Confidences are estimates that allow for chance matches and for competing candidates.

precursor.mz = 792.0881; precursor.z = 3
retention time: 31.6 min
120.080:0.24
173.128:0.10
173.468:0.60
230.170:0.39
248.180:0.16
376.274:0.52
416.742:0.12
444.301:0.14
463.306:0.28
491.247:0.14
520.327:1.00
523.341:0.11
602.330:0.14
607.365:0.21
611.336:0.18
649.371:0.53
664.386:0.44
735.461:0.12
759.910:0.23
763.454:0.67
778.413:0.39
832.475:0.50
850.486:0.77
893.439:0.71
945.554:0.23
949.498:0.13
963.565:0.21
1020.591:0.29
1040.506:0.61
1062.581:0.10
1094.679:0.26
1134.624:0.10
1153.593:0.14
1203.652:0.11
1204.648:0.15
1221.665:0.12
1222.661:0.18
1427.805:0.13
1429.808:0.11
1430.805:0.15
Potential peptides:
1) [+229.1629]-TLYGVSIGNSLFDEEGSK[+229.1629] (0.99)
Elemental formula: C100[13C]8H170N22[15N]2O35; Calculated mass: 2373.2470 Da; Bond coverage: 16 of 17; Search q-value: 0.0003; From protein: Phosphoglycerate kinase (CTHT_0037370, G0S7X8); Protein positions: 247-264; Organism: Chaetomium thermophilum
Marked peaks: 376.274 = y1 | 463.306 = y2 | 520.327 = y3 | 649.371 = y4 | 778.413 = y5 | 893.439 = y6 | 1040.506 = y7 | 1153.593 = y8 | 444.301 = b2 | 607.365 = b3 | 664.386 = b4 | 763.454 = b5 | 850.486 = b6 | 963.565 = b7 | 1020.591 = b8 | 1134.624 = b9 | 1221.665 = b10 | 832.475 = b6-H2O | 945.554 = b7-H2O | 1203.652 = b10-H2O | 1204.648 = b10-NH3 | 735.461 = a5 | 120.080 = imm. F | 230.170 = intact tag

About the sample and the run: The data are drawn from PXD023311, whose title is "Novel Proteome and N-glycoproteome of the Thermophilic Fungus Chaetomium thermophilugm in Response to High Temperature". The analysed material came from Thermochaetoides thermophila. Sample conditions: strain: CGMCC 3.17990; material: mycelium; medium: CCM medium; time: 3 days growth; temperature: 30, 50 and 55 °C mixed in one TMT set; fraction: 13. Proteolysis: trypsin. Mass spectrometer: Q Exactive Plus. Fragmentation method: HCD.